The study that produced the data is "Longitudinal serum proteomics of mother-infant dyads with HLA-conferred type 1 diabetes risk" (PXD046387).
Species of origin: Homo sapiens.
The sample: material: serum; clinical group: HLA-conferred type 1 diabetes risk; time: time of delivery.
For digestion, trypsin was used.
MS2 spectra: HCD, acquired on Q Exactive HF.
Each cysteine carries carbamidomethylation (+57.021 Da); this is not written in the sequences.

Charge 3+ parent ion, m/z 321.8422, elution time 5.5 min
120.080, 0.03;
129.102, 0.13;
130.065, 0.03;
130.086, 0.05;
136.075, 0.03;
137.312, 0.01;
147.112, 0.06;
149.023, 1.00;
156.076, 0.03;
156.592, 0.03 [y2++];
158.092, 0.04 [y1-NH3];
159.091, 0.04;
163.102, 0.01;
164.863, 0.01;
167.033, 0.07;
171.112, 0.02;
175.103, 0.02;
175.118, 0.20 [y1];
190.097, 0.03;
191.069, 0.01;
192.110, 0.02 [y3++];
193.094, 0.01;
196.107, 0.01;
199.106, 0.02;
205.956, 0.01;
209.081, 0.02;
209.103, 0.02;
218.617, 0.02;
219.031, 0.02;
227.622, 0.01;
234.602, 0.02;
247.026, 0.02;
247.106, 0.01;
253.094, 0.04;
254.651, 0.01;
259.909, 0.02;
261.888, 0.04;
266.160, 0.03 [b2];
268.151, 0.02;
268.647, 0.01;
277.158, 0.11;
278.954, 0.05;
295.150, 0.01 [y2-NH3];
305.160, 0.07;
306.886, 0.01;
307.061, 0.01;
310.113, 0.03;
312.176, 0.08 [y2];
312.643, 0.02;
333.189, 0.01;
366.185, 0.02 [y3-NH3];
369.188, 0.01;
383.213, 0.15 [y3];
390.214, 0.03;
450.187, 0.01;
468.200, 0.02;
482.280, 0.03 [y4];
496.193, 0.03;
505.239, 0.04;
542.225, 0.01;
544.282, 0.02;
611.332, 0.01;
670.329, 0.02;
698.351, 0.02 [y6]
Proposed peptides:
- HKSEVAHR (prob. 0.98)
PTMs: none
Elemental formula: C40H66N16O12
Intensity explained: 21%
Species: Homo sapiens
Order taken from the database: H1-K2, S3-E4